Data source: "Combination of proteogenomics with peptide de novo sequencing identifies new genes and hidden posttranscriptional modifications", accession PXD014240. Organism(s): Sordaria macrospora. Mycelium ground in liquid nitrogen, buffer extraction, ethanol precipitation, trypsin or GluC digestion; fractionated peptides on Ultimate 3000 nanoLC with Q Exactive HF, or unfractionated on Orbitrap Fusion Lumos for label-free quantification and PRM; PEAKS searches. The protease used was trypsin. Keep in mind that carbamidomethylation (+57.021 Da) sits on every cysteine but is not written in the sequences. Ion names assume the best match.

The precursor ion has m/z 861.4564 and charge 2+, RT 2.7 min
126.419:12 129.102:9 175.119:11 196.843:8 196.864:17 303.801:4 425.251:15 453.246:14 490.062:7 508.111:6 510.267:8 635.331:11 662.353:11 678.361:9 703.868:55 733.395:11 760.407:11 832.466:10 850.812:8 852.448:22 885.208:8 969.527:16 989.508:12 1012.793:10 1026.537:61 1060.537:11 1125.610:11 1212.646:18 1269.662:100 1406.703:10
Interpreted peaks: 175.12 [y1 +R], 662.35 [y7], 733.40 [y8 +A], 832.47 [y9 +V], 969.53 [y10 +H], 1026.54 [y11 +G], 1125.61 [y12 +V], 1212.65 [y13 +S], 1269.66 [y14 +G], 635.33 [y14++], 1406.70 [y15 +H], 703.87 [y15++], 760.41 [y16++ +L], 453.25 [b4], 510.27 [b5 +G], 989.51 [b10], 1060.54 [b11 +A], 678.36 [b7-H2O], 425.25 [a4], 852.45 [parent-H2O++]
Suggested sequence: TTLHGSVGHVAGASSGKR [confident, 99%]
Elemental formula: C71H120N26O24 | Calculated monoisotopic mass: 1720.8969 Da | Precursor error: +0.8 ppm | Backbone bonds with an ion: 11 of 17 | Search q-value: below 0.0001 | Source protein: Phytanoyl-CoA dioxygenase family protein (SMACR_03481, A0A8S8ZXQ5) | Precursor neutral mass: 1720.898 Da | Order not shown by the fragments: G12-K17